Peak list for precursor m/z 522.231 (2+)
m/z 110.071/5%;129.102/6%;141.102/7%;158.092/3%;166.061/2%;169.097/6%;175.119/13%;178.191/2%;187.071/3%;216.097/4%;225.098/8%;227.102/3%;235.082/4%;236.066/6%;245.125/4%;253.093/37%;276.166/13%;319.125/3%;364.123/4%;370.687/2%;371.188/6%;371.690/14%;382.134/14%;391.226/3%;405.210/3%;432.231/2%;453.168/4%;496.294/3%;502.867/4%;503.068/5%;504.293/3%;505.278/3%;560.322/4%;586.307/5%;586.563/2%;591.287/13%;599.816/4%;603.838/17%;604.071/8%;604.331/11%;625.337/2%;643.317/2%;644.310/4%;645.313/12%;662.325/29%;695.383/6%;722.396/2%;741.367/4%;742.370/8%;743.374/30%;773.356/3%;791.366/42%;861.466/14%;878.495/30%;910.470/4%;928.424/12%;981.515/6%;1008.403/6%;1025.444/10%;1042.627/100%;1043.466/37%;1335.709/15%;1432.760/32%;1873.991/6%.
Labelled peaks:
  110.071 imm. H
  158.092 y1-NH3
  175.119 y1
  225.098 a2
  235.082 b2-H2O
  253.093 b2
  276.166 y2
  364.123 b3-H2O
  382.134 b3
  405.210 y3
  453.168 b4
  591.287 y4
  644.310 y5-H2O
  662.325 y5
  773.356 y6-H2O
  791.366 y6
  928.424 y7
Candidate: DHEAWETR
Confidence: very high
Next best: n/a
PTMs: none | Calculated monoisotopic mass: 1042.4468 Da | Bond coverage: 7 of 7 | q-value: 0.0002 | Residues whose order the peaks leave open: none

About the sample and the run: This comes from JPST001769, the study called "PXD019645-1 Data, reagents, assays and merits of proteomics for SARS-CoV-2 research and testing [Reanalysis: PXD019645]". The sample was digested using trypsin. Tandem mass spectra were obtained on Orbitrap Fusion Lumos.